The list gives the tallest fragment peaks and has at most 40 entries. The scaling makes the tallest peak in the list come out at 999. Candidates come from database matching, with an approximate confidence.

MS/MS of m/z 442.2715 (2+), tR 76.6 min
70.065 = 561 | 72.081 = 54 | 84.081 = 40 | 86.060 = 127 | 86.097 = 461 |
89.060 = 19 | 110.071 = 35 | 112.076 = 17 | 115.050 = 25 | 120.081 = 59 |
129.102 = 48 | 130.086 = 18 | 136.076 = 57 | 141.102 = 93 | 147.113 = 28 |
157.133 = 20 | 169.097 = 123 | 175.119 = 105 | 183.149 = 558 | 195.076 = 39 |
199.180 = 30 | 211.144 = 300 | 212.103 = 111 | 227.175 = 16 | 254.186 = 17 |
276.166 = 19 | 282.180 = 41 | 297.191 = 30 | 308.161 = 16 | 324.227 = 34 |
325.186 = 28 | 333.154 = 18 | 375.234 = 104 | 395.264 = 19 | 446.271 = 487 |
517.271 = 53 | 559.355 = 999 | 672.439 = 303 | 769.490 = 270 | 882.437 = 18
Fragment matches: {"70.065": "immonium P", "72.081": "immonium V", "86.097": "immonium L/I", "115.050": "b1", "175.119": "y1", "183.149": "int. PI-28", "199.180": "int. II-28", "211.144": "int. PI", "212.103": "b2", "227.175": "int. II", "276.166": "y2", "297.191": "a3", "324.227": "int. PII", "325.186": "b3", "375.234": "y3", "395.264": "int. PIIA", "446.271": "y4", "559.355": "y5", "672.439": "y6", "769.490": "y7"}
Assignment: (carb)-APIIAVTR [fairly high, 85%]
Modifications: carbamylation on the N-terminus | Calculated monoisotopic mass: 882.5287 Da | Bonds covered: 7 of 7 | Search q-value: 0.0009 | Protein match: Pyruvate kinase PKM (PKM, P14618) | Location: 448-455 | Protein's organism: Homo sapiens | Observed mass: 882.528 Da

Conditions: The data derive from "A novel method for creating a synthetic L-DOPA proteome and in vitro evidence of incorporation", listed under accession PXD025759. Sampled organism(s): Homo sapiens. Protease: trypsin. Spectra from Q Exactive.